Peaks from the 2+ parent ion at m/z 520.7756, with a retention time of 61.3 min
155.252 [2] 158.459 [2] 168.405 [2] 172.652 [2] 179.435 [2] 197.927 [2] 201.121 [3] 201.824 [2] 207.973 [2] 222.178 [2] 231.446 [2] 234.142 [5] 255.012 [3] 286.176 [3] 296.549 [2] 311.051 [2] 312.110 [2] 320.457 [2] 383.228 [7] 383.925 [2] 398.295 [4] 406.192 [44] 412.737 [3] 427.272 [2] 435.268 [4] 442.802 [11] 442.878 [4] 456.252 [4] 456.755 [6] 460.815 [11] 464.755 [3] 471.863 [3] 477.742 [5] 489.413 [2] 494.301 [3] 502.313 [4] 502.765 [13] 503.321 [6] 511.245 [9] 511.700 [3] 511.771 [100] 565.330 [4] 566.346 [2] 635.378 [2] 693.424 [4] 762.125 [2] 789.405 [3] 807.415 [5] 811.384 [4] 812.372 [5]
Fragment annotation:
  234.142 y2
  494.301 y4
  565.330 y5
  693.424 y6
  412.737 y7++
  456.252 y8++
  807.415 b7
  789.405 b7-H2O
  511.771 p-H2O++
ID: ESMKAFISK (confidence 99%)
Molecular formula: C46H77N11O14S | Calculated mass: 1039.5372 Da | Error: -0.5 ppm | Intensity explained: 40% | Bonds covered: 6 of 8 | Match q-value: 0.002 | Protein match: Protein ecdysoneless homolog (ECD, O95905) | Position in protein: 455-463 | Protein's organism: Homo sapiens | Residues the ladder does not order: F6-I7, S8-K9

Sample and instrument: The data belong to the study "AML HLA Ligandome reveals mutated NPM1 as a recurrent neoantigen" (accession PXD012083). The sample originates from Homo sapiens. Conditions of this sample: material: peripheral blood mononuclear cells; clinical group: acute myeloid leukemia; extract: HLA-bound peptides (immunoprecipitation). Note that the peptides were measured with no protease digestion. Fragmented using CID.